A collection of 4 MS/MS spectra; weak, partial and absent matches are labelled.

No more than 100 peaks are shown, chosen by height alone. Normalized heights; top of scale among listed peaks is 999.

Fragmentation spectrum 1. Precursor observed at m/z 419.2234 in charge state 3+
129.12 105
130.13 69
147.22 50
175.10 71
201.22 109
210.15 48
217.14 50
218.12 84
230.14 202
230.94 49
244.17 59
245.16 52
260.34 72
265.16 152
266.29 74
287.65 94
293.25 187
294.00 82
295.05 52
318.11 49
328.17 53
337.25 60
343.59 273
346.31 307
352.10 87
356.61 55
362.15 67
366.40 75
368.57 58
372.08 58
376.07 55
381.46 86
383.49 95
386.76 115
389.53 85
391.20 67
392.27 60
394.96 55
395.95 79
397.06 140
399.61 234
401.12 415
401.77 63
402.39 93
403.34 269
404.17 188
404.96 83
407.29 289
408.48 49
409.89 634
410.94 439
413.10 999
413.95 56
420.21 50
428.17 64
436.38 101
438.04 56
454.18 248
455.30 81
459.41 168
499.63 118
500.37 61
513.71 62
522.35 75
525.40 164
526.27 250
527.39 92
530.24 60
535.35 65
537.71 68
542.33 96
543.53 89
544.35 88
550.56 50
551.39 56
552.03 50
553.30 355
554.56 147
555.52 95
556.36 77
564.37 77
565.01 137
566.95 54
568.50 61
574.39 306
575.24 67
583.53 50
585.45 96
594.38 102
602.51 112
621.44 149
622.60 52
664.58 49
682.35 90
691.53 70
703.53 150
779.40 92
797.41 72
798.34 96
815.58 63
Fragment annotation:
m/z 147.22: y1+
m/z 201.22: y2-NH3+
m/z 218.12: y2+
m/z 265.16: a2+
m/z 293.25: b2+
m/z 346.31: y3+
m/z 399.61: b6++
m/z 401.12: y7++
m/z 459.41: y4+
m/z 585.45: b4+
m/z 797.41: b6+
Peptide: EYYEVIIQAK - 95%

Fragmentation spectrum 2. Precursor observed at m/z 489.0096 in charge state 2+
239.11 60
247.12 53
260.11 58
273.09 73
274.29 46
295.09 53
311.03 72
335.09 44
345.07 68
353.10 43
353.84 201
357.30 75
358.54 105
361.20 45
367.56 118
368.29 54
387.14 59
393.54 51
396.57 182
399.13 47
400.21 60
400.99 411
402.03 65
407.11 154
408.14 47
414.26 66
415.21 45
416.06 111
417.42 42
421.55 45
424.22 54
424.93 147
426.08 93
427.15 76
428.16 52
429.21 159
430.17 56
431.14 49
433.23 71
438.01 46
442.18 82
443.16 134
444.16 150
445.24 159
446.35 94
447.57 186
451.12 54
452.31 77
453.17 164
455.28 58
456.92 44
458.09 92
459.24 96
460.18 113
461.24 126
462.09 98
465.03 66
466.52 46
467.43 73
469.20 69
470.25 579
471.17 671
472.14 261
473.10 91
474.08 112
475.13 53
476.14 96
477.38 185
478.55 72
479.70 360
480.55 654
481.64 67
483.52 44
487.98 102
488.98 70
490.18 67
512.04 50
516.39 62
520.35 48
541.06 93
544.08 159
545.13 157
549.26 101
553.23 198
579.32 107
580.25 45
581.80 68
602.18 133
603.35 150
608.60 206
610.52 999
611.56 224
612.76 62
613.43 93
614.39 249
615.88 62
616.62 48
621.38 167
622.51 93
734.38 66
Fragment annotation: no ion series assigned
Peptide: unidentified

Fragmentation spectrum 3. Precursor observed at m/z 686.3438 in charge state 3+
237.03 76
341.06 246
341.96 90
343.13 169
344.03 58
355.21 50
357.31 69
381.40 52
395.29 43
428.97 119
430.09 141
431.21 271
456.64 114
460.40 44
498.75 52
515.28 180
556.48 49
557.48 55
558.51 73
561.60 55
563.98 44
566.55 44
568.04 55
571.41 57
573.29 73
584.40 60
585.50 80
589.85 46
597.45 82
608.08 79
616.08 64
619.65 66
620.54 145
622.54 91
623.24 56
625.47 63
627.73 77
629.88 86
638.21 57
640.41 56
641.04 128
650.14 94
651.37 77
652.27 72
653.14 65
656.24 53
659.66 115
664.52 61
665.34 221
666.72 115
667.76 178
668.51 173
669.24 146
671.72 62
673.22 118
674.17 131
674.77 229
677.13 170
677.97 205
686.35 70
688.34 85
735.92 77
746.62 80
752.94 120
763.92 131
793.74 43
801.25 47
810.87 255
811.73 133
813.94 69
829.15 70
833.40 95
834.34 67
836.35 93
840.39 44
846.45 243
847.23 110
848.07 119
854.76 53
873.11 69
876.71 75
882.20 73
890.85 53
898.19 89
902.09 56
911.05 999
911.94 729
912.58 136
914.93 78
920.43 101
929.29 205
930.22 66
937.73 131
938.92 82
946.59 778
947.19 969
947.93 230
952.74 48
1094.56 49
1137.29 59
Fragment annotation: no ion series assigned
Peptide: none found

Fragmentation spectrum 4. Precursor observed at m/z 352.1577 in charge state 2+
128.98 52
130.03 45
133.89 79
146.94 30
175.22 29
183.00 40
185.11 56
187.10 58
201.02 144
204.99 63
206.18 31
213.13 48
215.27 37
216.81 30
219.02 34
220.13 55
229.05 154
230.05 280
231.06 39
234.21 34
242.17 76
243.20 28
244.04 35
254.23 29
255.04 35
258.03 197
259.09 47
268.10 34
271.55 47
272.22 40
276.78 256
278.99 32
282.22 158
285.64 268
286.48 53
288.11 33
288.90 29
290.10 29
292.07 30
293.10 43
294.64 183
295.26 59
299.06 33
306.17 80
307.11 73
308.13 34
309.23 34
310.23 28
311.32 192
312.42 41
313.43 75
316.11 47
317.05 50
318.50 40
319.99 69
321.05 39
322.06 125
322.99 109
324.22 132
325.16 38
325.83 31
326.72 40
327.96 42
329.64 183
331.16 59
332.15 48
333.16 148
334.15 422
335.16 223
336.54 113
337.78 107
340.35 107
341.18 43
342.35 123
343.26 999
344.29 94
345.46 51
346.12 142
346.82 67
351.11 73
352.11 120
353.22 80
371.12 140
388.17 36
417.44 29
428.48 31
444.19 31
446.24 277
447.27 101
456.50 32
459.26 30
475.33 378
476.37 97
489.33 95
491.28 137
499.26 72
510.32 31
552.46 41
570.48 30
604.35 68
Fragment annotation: no ion series assigned
Peptide: not identified

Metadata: Species of origin: Homo sapiens. Protease for the digest: trypsin. Spectra were recorded on LTQ Orbitrap Velos using CID fragmentation. Fragment tolerance: 0.5 m/z.